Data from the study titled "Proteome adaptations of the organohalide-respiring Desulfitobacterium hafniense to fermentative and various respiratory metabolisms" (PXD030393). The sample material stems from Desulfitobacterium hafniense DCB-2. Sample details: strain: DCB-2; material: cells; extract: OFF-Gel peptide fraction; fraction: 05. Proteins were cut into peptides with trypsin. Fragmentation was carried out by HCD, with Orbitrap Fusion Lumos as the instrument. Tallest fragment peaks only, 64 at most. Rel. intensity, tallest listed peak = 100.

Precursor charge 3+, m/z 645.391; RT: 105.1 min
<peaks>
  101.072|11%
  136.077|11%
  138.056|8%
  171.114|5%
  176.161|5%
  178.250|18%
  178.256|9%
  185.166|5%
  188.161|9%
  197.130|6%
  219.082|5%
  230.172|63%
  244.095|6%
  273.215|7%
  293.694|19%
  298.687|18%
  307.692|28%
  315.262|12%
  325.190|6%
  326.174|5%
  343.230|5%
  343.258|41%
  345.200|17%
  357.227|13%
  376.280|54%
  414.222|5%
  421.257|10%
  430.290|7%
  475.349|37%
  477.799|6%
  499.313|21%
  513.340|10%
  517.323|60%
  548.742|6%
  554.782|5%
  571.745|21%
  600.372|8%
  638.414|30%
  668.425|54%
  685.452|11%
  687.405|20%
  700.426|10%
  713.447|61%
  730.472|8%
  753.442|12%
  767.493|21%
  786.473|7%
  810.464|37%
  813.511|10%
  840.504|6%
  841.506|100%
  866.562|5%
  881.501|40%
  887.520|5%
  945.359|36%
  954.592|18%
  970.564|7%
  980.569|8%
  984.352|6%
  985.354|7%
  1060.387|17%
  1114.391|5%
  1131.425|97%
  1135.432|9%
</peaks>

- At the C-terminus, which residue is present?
  Lysine, written K.

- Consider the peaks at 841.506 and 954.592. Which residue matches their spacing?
  With a residue mass of 113.084, leucine or isoleucine (L/I) matches the gap of 113.086.

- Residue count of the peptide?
  14 amino acid residues.

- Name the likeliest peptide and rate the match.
  - [TMT6plex]-ISSPVQLVAGDYVK[TMT6plex]: confident

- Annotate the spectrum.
  101.07: immonium Q, 136.08: immonium Y, 171.11: internal VA, 197.13: internal PV, 230.17: intact tag, 244.10: internal AGD, 315.26: a1, 325.19: internal PVQ, 343.26: b1, 376.28: y1, 430.29: b2, 475.35: y2, 499.31: b3-H2O, 517.32: b3, 638.41: y3, 685.45: a5, 713.45: b5, 753.44: y4, 810.46: y5, 813.51: a6, 841.51: b6, 881.50: y6, 954.59: b7, 980.57: y7

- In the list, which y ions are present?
  y1, y2, y3, y4, y5, y6 and y7.

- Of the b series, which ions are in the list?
  b1, b2, b3, b5, b6 and b7.